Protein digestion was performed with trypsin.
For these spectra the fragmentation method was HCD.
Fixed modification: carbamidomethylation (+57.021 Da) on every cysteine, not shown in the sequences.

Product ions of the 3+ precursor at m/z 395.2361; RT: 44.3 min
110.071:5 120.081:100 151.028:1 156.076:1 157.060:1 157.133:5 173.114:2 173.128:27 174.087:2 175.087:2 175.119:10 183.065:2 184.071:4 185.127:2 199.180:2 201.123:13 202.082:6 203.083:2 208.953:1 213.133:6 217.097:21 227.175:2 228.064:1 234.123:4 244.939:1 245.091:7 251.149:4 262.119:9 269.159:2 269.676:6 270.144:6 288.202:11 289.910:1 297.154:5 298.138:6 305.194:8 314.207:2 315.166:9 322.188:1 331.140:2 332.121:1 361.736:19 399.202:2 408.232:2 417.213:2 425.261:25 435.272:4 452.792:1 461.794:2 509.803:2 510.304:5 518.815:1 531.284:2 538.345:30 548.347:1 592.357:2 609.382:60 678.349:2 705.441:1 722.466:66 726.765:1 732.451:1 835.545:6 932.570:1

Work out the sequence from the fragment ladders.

The precursor at m/z 395.2361, charge 3+, has a neutral mass of 1182.686 Da.

In the y series, reading runs from the C-terminus and begins at water plus a proton (19.018):
y1 175.119: +156.101 = R
y2 288.202: +113.083 = L/I
y3 425.261: +137.059 = H
y4 538.345: +113.084 = L/I
y5 609.382: +71.037 = A
y6 722.466: +113.084 = L/I
y7 835.545: +113.079 = L/I
Intact peptide (MH+) less the final y ion: 348.15 = unidentified residues

Partial sequence: [gap 348.15]LLALHLR. Mass does not tell L from I, so L stands for either.

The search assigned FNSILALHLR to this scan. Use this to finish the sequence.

FNS accounts for the 348.15 gap (calc. 348.143).
Calculated mass 1182.687 Da; observed 1182.686 Da.

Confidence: 99%
Marked peaks:
  120.081 F immonium
  722.466 y(6)
  609.382 y(5)
  538.345 y(4)
  173.128 internal-SI-CO
  425.261 y(3)
  361.736 y(6)(2+)
  201.123 internal-SI
  288.202 y(2)
  175.119 y(1)
  262.119 b(2)
  315.166 internal-NSI
  305.194 y(5)(2+)
  245.091 b(2)-NH3
  202.082 internal-NS
  835.545 y(7)
  269.676 y(4)(2+)
  213.133 y(3)(2+)
  157.133 internal-LA-CO
  297.154 internal-NSI-H2O
  510.304 y(9)-NH3(2+)
  110.071 H immonium
  435.272 internal-LALH
  251.149 internal-LH
  234.123 a(2)
  184.071 internal-NS-H2O
  314.207 internal-SIL
  227.175 internal-IL
  461.794 y(8)(2+)
  331.140 b(3)-H2O
  174.087 internal-NS-CO
  185.127 internal-LA
  408.232 y(3)-NH3
  203.083 internal-NS+i
  592.357 y(5)-NH3
  199.180 internal-IL-CO
  322.188 internal-ALH
  518.815 y(9)(2+)
  705.441 y(6)-NH3
  452.792 y(8)-H2O(2+)
  332.121 b(3)-NH3